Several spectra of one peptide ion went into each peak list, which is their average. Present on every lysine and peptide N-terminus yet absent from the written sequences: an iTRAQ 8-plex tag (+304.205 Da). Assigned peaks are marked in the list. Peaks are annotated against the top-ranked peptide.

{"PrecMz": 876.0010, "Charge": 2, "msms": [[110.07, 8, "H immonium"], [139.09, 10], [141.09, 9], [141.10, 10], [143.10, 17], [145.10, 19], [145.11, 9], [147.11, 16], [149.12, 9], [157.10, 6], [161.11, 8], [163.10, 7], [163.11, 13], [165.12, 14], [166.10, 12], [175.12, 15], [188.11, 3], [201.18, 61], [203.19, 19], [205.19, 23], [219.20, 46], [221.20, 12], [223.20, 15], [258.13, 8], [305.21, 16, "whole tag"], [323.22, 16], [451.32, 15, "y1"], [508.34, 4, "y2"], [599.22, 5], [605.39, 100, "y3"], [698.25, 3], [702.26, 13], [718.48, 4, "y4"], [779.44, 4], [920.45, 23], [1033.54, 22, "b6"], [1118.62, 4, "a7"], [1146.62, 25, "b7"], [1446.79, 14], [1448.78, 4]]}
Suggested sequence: EAHYEVLPGK [fairly confident, 90%]
Formula: C66[13C]14H127N19[15N]2O22
Bond coverage: 4 of 9
From protein: DNA topoisomerase 1 (topA, P06612)
Residues: 80-89
Order not fixed by the main ion series: E1-V6

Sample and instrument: Sampled organism(s): Escherichia coli. Precursors were fragmented using HCD.